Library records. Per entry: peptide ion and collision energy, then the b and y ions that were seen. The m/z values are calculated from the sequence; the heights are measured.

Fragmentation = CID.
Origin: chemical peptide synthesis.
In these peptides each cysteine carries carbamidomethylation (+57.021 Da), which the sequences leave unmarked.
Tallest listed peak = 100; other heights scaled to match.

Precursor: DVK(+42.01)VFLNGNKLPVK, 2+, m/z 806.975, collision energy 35
- 343.234 (40) <y3>;
- 385.208 (53) <b3>;
- 456.318 (22) <y4>;
- 458.250 (2) <b8 2+>;
- 484.277 (23) <b4>;
- 491.806 (4) <y9 2+>;
- 515.272 (3) <b9 2+>;
- 565.340 (6) <y10 2+>;
- 579.319 (3) <b10 2+>;
- 584.413 (4) <y5>;
- 614.874 (7) <y11 2+>;
- 631.345 (19) <b5>;
- 635.861 (7) <b11 2+>;
- 684.388 (11) <b12 2+>;
- 698.456 (6) <y6>;
- 699.927 (50) <y12 2+>;
- 733.922 (15) <b13 2+>;
- 744.429 (13) <b6>;
- 749.461 (35) <y13 2+>;
- 755.477 (32) <y7>;
- 858.472 (5) <b7>;
- 869.520 (44) <y8>;
- 915.493 (5) <b8>;
- 982.604 (36) <y9>;
- 1029.536 (2) <b9>;
- 1129.673 (100) <y10>;
- 1157.631 (11) <b10>;
- 1228.741 (42) <y11>;
- 1270.715 (80) <b11>;
- 1466.837 (21) <b13>

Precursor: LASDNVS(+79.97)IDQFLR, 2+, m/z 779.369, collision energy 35
- 272.160 (6) <b3>;
- 288.203 (8) <y2>;
- 387.187 (11) <b4>;
- 435.271 (31) <y3>;
- 501.230 (9) <b5>;
- 529.258 (4) <y8 2+>;
- 563.330 (33) <y4>;
- 586.279 (9) <y9 2+>;
- 600.299 (25) <b6>;
- 643.792 (72) <y10 2+>;
- 678.357 (100) <y5>;
- 687.308 (28) <y11 2+>;
- 722.827 (37) <y12 2+>;
- 767.297 (8) <b7>;
- 791.441 (19) <y6>;
- 880.381 (10) <b8>;
- 958.439 (97) <y7>;
- 995.408 (11) <b9>;
- 1057.508 (15) <y8>;
- 1123.467 (5) <b10>;
- 1171.551 (20) <y9>;
- 1270.535 (2) <b11>;
- 1286.578 (9) <y10>;
- 1373.610 (8) <y11>;
- 1383.619 (4) <b12>;
- 1444.647 (1) <y12>

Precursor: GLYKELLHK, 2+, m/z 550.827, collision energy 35
- 284.172 (15) <y2>;
- 334.176 (10) <b3>;
- 384.242 (5) <y6 2+>;
- 397.256 (12) <y3>;
- 462.271 (5) <b4>;
- 465.774 (100) <y7 2+>;
- 477.774 (50) <b8 2+>;
- 510.340 (22) <y4>;
- 522.316 (15) <y8 2+>;
- 591.314 (12) <b5>;
- 639.382 (55) <y5>;
- 704.398 (15) <b6>;
- 767.477 (40) <y6>;
- 817.482 (65) <b7>;
- 930.541 (25) <y7>;
- 954.541 (67) <b8>

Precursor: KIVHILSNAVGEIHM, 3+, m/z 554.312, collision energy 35
- 242.186 (1) <b2>;
- 287.117 (3) <y2>;
- 296.202 (1) <b5 2+>;
- 343.171 (2) <y6 2+>;
- 352.745 (3) <b6 2+>;
- 396.261 (3) <b7 2+>;
- 400.201 (4) <y3>;
- 435.711 (2) <y8 2+>;
- 453.282 (4) <b8 2+>;
- 478.314 (5) <b4>;
- 479.227 (6) <y9 2+>;
- 488.801 (25) <b9 2+>;
- 529.244 (12) <y4>;
- 535.769 (100) <y10 2+>;
- 538.335 (33) <b10 2+>;
- 566.846 (1) <b11 2+>;
- 586.265 (37) <y5>;
- 591.398 (5) <b5>;
- 592.311 (3) <y11 2+>;
- 631.367 (4) <b12 2+>;
- 660.840 (3) <y12 2+>;
- 685.334 (16) <y6>;
- 687.909 (3) <b13 2+>;
- 704.482 (3) <b6>;
- 710.374 (5) <y13 2+>;
- 756.371 (10) <y7>;
- 766.916 (7) <y14 2+>;
- 791.514 (1) <b7>;
- 870.414 (2) <y8>;
- 957.446 (5) <y9>;
- 976.594 (3) <b9>

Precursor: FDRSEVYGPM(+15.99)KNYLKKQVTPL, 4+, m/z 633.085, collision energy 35
- 229.155 (10) <y2>;
- 463.805 (1) <y8 2+>;
- 526.246 (3) <b9 2+>;
- 545.337 (4) <y9 2+>;
- 599.763 (5) <b10 2+>;
- 602.358 (1) <y10 2+>;
- 615.638 (3) <b15 3+>;
- 685.424 (1) <y6>;
- 701.023 (1) <b17 3+>;
- 704.378 (1) <y18 3+>;
- 720.832 (4) <b12 2+>;
- 734.347 (14) <b6>;
- 756.412 (3) <y19 3+>;
- 767.728 (100) <b19 3+>;
- 788.450 (5) <y13 2+>;
- 794.754 (1) <y20 3+>;
- 802.364 (5) <b13 2+>;
- 813.519 (2) <y7>;
- 816.961 (7) <y14 2+>;
- 897.410 (4) <b7>;
- 898.492 (5) <y15 2+>;
- 922.954 (2) <b15 2+>;
- 954.432 (2) <b8>